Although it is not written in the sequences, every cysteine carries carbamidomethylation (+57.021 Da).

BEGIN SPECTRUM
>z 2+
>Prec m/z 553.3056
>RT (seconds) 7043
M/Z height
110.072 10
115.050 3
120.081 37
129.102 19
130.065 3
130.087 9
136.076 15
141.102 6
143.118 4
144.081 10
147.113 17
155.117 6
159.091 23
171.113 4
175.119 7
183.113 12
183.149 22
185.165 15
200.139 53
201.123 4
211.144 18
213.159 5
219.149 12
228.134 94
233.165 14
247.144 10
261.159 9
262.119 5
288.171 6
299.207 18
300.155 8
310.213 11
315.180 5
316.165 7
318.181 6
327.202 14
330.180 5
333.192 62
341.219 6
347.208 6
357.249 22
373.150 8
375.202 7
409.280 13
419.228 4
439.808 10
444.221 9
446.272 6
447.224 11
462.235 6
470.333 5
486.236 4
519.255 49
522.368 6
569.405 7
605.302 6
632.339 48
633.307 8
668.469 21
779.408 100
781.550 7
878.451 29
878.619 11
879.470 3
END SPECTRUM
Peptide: GGLVFIGEWK
How sure: high, 99%
Modified residues: none | Molecular formula: C54H80N12O13 | Calculated mass: 1104.5968 Da | Intensity explained: 68% | Protein: Mannosyl-oligosaccharide 1,2-alpha-mannosidase IB (Man1a2, P39098) | Protein positions: 440-449 | Neutral mass: 1104.597 Da | Residues whose order the peaks leave open: none
Explained peaks: 115.050 b(2); 120.081 imm. F; 129.102 y(1)-H2O; 130.087 y(1)-NH3; 143.118 internal-GL-CO; 147.113 y(1); 159.091 imm. W; 171.113 internal-GL; 185.165 internal-LV-CO; 200.139 a(3); 213.159 internal-LV; 219.149 internal-VF-CO; 228.134 b(3); 233.165 internal-FI-CO; 247.144 internal-VF; 261.159 internal-FI; 299.207 a(4); 300.155 internal-IGE; 315.180 y(2)-H2O; 316.165 y(2)-NH3; 318.181 internal-FIG; 327.202 b(4); 333.192 y(2); 373.150 internal-GEW; 444.221 y(3)-H2O; 447.224 internal-FIGE; 462.235 y(3); 486.236 internal-IGEW; 519.255 y(4); 632.339 y(5); 779.408 y(6)

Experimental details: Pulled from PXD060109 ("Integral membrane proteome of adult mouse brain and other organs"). The biological source of the sample is Mus musculus. Experimental condition: genotype: wild type; material: intestine; extract: integral membrane fraction (carbonate-extracted); time: adult. The digest was prepared with trypsin.